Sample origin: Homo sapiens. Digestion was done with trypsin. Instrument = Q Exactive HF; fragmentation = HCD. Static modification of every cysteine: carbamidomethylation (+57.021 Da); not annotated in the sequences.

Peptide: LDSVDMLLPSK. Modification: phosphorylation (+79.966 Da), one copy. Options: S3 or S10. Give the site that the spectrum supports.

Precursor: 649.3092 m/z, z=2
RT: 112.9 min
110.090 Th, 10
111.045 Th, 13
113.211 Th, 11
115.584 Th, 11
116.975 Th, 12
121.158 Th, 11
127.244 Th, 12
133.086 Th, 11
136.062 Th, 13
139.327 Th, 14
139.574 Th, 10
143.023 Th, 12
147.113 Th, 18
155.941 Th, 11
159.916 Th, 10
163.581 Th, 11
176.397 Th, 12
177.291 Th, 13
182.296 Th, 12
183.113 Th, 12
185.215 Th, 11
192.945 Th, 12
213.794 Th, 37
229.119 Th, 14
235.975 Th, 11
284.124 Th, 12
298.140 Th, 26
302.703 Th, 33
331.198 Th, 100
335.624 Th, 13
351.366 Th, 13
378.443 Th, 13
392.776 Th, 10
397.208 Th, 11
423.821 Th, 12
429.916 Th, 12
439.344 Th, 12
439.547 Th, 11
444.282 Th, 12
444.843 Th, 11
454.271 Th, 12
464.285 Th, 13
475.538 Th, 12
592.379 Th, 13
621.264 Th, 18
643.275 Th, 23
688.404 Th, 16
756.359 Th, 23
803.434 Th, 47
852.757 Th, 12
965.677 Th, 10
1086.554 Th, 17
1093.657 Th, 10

When tested against y_3+ at 331.198, y_6+ at 688.404 and y_7+ at 803.434, the placement at S3 holds and the placement at S10 does not. The modification resides on S3; written in full, LDS[Phospho]VDMLLPSK.

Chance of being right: 99%
Annotated peaks: 147.11 y_1+ +K, 331.20 y_3+ +PS, 444.28 y_4+ +L, 688.40 y_6+ +ML, 803.43 y_7+ +D, 229.12 b_2+ +LD, 1086.55 y_10-H3PO4+, 298.14 b_3-H3PO4+, 397.21 b_4-H3PO4+, 643.28 b_6-H3PO4+, 756.36 b_7-H3PO4+